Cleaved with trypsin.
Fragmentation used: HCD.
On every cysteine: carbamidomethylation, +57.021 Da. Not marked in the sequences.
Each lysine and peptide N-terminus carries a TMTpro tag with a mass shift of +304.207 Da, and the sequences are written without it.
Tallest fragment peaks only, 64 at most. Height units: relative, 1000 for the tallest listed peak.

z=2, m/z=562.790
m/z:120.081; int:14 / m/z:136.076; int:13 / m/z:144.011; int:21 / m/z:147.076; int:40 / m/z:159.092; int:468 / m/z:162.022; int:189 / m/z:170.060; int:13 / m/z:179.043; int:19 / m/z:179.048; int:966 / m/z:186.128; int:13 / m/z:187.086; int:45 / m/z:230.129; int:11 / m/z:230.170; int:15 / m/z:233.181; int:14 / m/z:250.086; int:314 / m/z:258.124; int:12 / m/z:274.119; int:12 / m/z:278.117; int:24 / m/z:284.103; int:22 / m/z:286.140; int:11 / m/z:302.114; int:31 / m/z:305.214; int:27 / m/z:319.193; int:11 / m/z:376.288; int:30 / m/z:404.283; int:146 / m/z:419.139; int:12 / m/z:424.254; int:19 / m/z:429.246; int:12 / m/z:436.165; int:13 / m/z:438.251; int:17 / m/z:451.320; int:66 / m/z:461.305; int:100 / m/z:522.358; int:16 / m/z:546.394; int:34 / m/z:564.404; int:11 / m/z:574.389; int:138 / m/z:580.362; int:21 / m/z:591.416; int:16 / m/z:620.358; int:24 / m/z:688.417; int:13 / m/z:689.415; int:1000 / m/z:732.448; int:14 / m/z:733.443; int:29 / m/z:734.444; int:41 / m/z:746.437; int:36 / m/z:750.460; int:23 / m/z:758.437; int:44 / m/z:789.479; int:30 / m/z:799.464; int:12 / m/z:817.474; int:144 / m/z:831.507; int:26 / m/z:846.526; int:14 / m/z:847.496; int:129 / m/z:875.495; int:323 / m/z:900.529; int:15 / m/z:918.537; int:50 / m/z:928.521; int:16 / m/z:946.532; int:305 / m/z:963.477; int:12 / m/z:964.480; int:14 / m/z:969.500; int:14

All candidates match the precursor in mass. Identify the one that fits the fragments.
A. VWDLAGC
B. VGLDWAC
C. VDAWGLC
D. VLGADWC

Answer B: VGLDWAC. Matched b and y ions: 3 for A, 9 for B, 3 for C and 4 for D.

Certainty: firm
Ion assignments:
ion	m/z
imm. W	159.092
y1	179.048
int WA-CO	230.129
y2	250.086
int WA	258.124
int DW-CO	274.119
int GLD	286.140
int DW	302.114
tag ion	305.214
a1	376.288
b1	404.283
y3	436.165
b2	461.305
a3	546.394
b3	574.389
b4	689.415
a5	847.496
b5	875.495
a6	918.537
b6-H2O	928.521
b6	946.532